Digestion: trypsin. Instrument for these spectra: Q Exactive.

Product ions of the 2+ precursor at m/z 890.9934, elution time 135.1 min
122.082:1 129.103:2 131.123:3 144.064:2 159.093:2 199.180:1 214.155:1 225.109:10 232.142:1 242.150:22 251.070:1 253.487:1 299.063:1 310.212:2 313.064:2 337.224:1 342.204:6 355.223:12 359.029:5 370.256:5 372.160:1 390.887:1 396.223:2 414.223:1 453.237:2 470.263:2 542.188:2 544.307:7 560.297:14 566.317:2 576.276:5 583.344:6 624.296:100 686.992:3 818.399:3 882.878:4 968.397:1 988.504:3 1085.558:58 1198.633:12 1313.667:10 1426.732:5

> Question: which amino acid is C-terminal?
Arginine (R).

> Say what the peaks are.
y2 +GR at 232.142 | y6 at 576.276 | y8 +IE at 818.399 | y10 +GI at 988.504 | y11 +P at 1085.558 | y12 +L at 1198.633 | y13 +D at 1313.667 | y14 +L at 1426.732 | b2 +IQ at 242.150 | b5 +LLD at 583.344 | b3-H2O at 337.224 | b5-NH3 at 566.317 | a2 at 214.155 | internal LLD at 342.204 | internal QLLD at 470.263

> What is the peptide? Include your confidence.
1. IQLLDLPGIIEGASEGR | firm